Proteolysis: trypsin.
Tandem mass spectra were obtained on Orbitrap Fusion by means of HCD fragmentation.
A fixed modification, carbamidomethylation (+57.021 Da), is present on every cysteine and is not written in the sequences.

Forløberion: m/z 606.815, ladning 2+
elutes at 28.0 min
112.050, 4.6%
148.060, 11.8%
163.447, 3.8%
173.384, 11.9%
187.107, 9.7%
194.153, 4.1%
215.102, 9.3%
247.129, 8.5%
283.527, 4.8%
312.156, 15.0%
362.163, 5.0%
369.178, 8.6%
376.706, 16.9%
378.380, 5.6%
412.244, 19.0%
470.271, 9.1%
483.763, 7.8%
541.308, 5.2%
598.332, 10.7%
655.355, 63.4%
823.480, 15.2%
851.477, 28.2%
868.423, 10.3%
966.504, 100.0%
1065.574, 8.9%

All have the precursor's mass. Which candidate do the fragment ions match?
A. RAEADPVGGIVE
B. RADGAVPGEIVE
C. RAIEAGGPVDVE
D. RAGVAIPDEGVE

C, RAIEAGGPVDVE. Count of matched b and y ions: 5 for A, 5 for B, 12 for C and 5 for D.

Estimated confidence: 0.99
Ion assignments:
148.060 y1
187.107 int(VD-28)
215.102 int(VD)
247.129 y2
312.156 int(PVD)
362.163 y3
369.178 int(GPVD)
376.706 b8^2
470.271 b4
483.763 b10^2
541.308 b5
598.332 b6
655.355 b7
823.480 a9
851.477 b9
966.504 b10
1065.574 b11